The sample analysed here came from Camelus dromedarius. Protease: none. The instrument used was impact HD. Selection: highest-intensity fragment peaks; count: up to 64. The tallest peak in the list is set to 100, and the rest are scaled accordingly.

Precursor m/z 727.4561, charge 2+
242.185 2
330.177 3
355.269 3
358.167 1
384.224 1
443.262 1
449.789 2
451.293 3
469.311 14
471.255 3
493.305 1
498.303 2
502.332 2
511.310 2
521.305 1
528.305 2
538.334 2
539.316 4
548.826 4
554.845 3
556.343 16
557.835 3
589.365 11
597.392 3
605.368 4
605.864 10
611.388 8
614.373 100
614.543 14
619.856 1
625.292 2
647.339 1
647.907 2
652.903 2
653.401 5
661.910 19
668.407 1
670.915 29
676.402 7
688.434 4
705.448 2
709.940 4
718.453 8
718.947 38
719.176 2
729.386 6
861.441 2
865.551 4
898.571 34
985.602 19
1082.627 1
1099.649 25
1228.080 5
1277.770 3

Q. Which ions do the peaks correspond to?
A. y(4) at 502.332, y(5) +S at 589.365, y(6) +V at 688.434, y(8) +PL at 898.571, y(8)^2 at 449.789, y(9) +S at 985.602, y(9)^2 at 493.305, y(10) +N at 1099.649, y(11)^2 +K at 614.373, y(12)^2 +L at 670.915, b(3) +LLK at 355.269, b(4) +N at 469.311, b(5) +S at 556.343, b(6) +P at 653.401, b(8) +LV at 865.551, b(10)^2 +SR at 554.845, b(11)^2 +L at 611.388, b(12)^2 +T at 661.910, y(10)-NH3 at 1082.627, y(11)-H2O^2 at 605.368, y(11)-NH3^2 at 605.864, b(5)-H2O at 538.334, b(5)-NH3 at 539.316, b(12)-H2O^2 at 652.903, precursor-H2O^2 at 718.453, precursor-NH3^2 at 718.947, int(LK) at 242.185, int(KNS) at 330.177, int(LKNS) at 443.262

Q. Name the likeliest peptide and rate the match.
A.
1) LLKNSPLVSRLTL (almost certain, 99%)

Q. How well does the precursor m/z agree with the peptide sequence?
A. The theoretical m/z is 727.4587, which gives an error of -3.5 ppm.

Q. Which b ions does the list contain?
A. b3, b4, b5, b6, b8, b10, b11 and b12.